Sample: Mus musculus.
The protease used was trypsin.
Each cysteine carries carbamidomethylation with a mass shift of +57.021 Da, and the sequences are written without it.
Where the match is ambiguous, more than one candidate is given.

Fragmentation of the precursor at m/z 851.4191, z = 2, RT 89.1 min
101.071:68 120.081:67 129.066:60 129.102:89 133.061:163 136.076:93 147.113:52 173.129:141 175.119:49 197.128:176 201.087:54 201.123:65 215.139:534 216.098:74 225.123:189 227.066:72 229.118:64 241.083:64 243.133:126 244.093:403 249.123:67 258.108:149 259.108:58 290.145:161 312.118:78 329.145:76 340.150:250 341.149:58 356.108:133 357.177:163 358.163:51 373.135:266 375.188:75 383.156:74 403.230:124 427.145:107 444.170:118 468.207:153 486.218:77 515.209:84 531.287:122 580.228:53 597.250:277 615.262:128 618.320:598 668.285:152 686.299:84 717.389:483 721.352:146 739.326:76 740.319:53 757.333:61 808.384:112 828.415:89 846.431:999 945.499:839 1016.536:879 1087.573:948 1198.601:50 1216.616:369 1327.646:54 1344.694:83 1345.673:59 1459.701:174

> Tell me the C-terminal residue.
Aspartate, D.

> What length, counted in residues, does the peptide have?
15 residues.

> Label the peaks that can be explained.
290.145 (y2 +RD); 403.230 (y3 +L); 531.287 (y4 +Q); 618.320 (y5 +S); 717.389 (y6 +V); 846.431 (y7 +E); 945.499 (y8 +V); 1016.536 (y9 +A); 1087.573 (y10 +A); 1216.616 (y11 +E); 1459.701 (y13 +DQ); 243.133 (b2 +EI); 358.163 (b3 +D); 486.218 (b4 +Q); 615.262 (b5 +E); 686.299 (b6 +A); 757.333 (b7 +A); 828.415 (y7-18); 1198.601 (y11-18); 1327.646 (y12-17); 721.352 (y13-18^2+); 225.123 (b2-18); 340.150 (b3-18); 468.207 (b4-18); 597.250 (b5-18); 668.285 (b6-18); 739.326 (b7-18); 215.139 (a2); 201.087 (int. EA); 201.123 (int. ID-28); 216.098 (int. SQ); 229.118 (int. ID); 244.093 (int. DQ); 258.108 (int. QE); 329.145 (int. QEA); 357.177 (int. IDQ); 373.135 (int. DQE); 444.170 (int. DQEA); 101.071 (immonium Q)

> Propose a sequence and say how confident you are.
EIDQEAAVEVSQLRD
ID confidence: very high, 99%

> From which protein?
Cytochrome b-c1 complex subunit Rieske, mitochondrial (Uqcrfs1, Q9CR68), residues 183 to 197.

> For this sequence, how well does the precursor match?
The calculated m/z is 851.4181, so the error is +1.1 ppm.